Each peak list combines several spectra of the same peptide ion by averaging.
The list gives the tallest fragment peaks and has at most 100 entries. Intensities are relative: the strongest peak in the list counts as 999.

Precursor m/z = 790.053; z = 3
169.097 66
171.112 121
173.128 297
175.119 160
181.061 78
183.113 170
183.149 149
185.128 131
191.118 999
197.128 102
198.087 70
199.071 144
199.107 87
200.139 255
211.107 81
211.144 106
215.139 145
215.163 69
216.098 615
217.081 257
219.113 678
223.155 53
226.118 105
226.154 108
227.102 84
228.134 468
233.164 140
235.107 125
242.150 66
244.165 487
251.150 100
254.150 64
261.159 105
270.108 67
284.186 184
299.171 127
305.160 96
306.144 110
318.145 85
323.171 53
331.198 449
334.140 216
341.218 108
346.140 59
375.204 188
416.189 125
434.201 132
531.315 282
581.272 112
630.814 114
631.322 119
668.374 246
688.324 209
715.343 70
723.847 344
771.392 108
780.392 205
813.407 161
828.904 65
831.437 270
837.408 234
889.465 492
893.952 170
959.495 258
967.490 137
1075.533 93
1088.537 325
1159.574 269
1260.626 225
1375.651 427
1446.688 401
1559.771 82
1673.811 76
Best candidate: AFSQFLN(deam)LAN(deam)TAEQYHSISPK
Estimated probability: 0.98
Molecular formula: C107H158N26O35 | Matched intensity: 62% | Bonds covered: 16 of 20 | Protein: Phosphoenolpyruvate carboxylase (ppc, P00864) | Location: 74-94
Identified fragments: a2 at 191.118, b2 at 219.113, internal SQ at 216.098, y2 at 244.165, y3 at 331.198, y12 at 1375.651, y13 at 1446.688, y13^2+ at 723.847, y9 at 1088.537, y5 at 531.315, y7 at 831.437, y10 at 1159.574, y8 at 959.495, internal N(deam)T at 217.081, y6 at 668.374, y11 at 1260.626, y12^2+ at 688.324, y14^2+ at 780.392, internal N(deam)T-H2O at 199.071, internal FL-CO at 233.164, b4 at 434.201, internal LA at 185.128, b4-H2O at 416.189, internal FS at 235.107, y11^2+ 13C at 631.322, y11^2+ at 630.814, b5 at 581.272, b3 at 306.144, y2-H2O at 226.154, internal FL at 261.159, y19^2+ at 1075.533, y14 at 1559.771, internal SQ-H2O at 198.087, y15-H2O^2+ at 828.904

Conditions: Species sampled: Escherichia coli. Fragmentation method: HCD.